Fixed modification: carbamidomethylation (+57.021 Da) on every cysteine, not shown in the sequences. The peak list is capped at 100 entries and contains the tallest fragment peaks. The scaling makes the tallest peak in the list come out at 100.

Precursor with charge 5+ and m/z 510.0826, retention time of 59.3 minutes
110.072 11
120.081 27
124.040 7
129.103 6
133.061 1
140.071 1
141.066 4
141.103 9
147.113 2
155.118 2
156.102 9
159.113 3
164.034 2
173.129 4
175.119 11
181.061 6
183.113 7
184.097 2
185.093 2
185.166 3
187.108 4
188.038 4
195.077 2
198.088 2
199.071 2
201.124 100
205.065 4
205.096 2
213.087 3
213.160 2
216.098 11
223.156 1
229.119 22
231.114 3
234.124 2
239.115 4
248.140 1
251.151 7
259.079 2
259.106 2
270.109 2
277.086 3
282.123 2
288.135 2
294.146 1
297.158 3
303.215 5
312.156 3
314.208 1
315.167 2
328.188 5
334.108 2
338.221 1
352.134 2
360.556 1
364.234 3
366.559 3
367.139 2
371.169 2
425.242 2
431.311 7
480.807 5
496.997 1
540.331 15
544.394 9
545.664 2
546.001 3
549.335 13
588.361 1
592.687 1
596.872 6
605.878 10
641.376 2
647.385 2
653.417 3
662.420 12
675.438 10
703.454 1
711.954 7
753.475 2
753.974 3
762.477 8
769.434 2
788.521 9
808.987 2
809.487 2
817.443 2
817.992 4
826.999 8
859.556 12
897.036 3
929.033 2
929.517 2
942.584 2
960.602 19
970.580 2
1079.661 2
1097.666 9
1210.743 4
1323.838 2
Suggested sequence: DIVSQFGM[Oxidation]ETVILHTALMLKKR
Assignment confidence: high
Could also be: n/a
Mass error: +0.2 ppm; Backbone bonds with an ion: 17 of 21; Order not shown by the fragments: D1-I2, S4-F6, G7-M8
What each peak is: y1 = 175.119, y2 = 303.215, y3 = 431.311, y4 = 544.394, y5 = 675.438, y5++ = 338.221, y6 = 788.521, y7 = 859.556, y8 = 960.602, y8++ = 480.807, y9 = 1097.666, y9++ = 549.335, y9+++ = 366.559, y10 = 1210.743, y10++ = 605.878, y11 = 1323.838, y11++ = 662.420, y12++ = 711.954, y13++ = 762.477, y14++ = 826.999, y16++ = 929.033, b2 = 229.119, b3 = 328.188, y9-H2O = 1079.661, y9-H2O++ = 540.331, y10-H2O++ = 596.872, y11-H2O++ = 653.417, y13-H2O++ = 753.475, y14-H2O++ = 817.992, a2 = 201.124, int VS-CO = 159.113, int IV-CO = 185.166, int VS = 187.108, int SQ-H2O = 198.088, int GM[Oxidation] = 205.065, int FG = 205.096, int IV = 213.160, int SQ = 216.098, int LH-CO = 223.156, int HT = 239.115, int LH = 251.151, int M[Oxidation]E = 277.086, int VSQ-H2O = 297.158, int TVI = 314.208, int VSQ = 315.167, int GM[Oxidation]E = 334.108, int FGM[Oxidation] = 352.134, int ILH = 364.234, imm(H) = 110.072, imm(F) = 120.081, y13-H2O++ 13C = 753.974

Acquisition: Sample: Homo sapiens. Enzyme used for proteolysis: trypsin. Acquired with HCD fragmentation.